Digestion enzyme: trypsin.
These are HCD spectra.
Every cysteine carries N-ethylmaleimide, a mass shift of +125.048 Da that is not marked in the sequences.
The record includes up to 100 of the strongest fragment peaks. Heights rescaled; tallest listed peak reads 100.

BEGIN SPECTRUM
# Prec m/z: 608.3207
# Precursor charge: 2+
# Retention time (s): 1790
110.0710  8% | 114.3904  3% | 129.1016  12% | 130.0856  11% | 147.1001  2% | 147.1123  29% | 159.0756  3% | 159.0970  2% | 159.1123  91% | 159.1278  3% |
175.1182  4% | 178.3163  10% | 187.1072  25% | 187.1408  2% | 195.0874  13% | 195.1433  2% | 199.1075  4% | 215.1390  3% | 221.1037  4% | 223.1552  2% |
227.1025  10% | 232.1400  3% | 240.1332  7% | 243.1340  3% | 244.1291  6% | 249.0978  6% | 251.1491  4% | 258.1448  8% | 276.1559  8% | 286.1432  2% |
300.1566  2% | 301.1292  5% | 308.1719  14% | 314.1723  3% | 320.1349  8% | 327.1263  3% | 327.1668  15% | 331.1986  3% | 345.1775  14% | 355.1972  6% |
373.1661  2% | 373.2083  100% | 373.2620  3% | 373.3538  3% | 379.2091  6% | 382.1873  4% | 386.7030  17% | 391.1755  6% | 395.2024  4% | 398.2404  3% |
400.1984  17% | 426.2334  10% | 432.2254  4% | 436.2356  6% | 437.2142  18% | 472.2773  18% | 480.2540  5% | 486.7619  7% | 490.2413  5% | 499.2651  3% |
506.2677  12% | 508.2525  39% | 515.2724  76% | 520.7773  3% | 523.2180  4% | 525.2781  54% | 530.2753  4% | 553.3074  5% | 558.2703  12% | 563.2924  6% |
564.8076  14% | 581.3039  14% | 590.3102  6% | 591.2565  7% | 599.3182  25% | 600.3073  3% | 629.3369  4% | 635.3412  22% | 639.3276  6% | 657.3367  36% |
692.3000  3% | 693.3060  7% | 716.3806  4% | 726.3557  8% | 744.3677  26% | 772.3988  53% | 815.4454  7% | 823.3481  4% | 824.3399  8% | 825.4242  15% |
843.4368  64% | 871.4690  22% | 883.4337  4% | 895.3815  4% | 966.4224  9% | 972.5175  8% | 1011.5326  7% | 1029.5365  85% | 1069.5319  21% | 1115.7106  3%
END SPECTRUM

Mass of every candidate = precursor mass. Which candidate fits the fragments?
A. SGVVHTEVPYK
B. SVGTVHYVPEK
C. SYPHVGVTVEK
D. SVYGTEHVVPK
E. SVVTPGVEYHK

Pick B, SVGTVHYVPEK. b and y ions matched: 9 for A, 21 for B, 4 for C, 7 for D and 6 for E.

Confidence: 99%
Fragment matches: 110.0710 is immonium H, 129.1016 is y1-H2O, 130.0856 is y1-NH3, 147.1123 is y1, 159.0756 is GT internal, 159.1123 is a2, 187.1072 is b2, 199.1075 is PE-CO internal, 227.1025 is PE internal, 244.1291 is b3, 258.1448 is y2-H2O, 276.1559 is y2, 301.1292 is HY internal, 327.1668 is b4-H2O, 345.1775 is b4, 355.1972 is y3-H2O, 373.2083 is y3, 386.7030 is y6²⁺, 395.2024 is GTVH internal, 400.1984 is VHY internal, 426.2334 is b5-H2O, 436.2356 is y7²⁺, 472.2773 is y4, 486.7619 is y8²⁺, 499.2651 is VHYV internal, 506.2677 is y9-H2O²⁺, 515.2724 is y9²⁺, 553.3074 is a6, 563.2924 is b6-H2O, 564.8076 is y10²⁺, 581.3039 is b6, 599.3182 is prec-H2O²⁺, 635.3412 is y5, 726.3557 is b7-H2O, 744.3677 is b7, 772.3988 is y6, 815.4454 is a8, 825.4242 is b8-H2O, 843.4368 is b8, 871.4690 is y7, 972.5175 is y8, 1011.5326 is y9-H2O, 1029.5365 is y9, 1069.5319 is b10